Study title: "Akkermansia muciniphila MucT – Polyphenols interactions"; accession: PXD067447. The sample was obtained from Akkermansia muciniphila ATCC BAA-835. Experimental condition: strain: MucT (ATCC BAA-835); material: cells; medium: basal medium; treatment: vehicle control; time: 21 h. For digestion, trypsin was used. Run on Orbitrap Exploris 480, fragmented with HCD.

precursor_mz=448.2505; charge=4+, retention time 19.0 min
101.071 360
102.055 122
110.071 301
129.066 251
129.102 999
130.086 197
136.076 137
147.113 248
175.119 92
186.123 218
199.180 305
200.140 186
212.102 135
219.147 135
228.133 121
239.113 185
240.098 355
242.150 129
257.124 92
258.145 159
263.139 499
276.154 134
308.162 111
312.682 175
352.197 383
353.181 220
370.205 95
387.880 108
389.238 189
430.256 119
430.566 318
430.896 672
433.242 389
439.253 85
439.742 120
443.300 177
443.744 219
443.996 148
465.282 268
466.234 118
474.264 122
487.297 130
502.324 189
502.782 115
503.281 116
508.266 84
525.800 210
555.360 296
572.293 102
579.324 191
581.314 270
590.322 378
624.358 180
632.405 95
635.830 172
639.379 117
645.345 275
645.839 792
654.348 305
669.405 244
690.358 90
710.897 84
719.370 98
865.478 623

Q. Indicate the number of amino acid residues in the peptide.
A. Residues: 15.

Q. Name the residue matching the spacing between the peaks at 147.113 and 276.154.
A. For a gap of 129.041, the match is glutamate (E), with residue mass 129.043.

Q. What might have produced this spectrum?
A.
1. QQLIQEGKPEHLLEK (confidence 99%)

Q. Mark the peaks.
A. 101.07 = a(1), 102.06 = immonium E, 110.07 = immonium H, 129.10 = y(1)-18, 130.09 = y(1)-17, 147.11 = y(1), 186.12 = internal GK, 239.11 = b(2)-18, 240.10 = b(2)-17, 242.15 = internal QL, 257.12 = b(2), 258.15 = y(2)-18, 276.15 = y(2), 352.20 = b(3)-18, 353.18 = b(3)-17, 370.21 = b(3), 389.24 = y(3), 433.24 = y(7)^2, 443.74 = p-18^4, 444.00 = p-17^4, 465.28 = b(4)-18, 474.26 = y(12)^3, 502.32 = y(4), 502.78 = b(9)-18^2, 503.28 = b(9)-18^2 13C, 525.80 = y(9)^2, 581.31 = y(10)-18^2, 590.32 = y(10)^2, 635.83 = b(11)-18^2, 639.38 = y(5), 645.35 = y(11)-18^2, 645.84 = y(11)-17^2, 654.35 = y(11)^2, 710.90 = y(12)^2, 719.37 = internal PEHLLE, 865.48 = y(7)

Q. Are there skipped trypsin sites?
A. Zero.

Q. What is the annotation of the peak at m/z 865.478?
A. The peak at m/z 865.478 is the ion y(7), which here means the last 7 residues (PEHLLEK), charge 1+.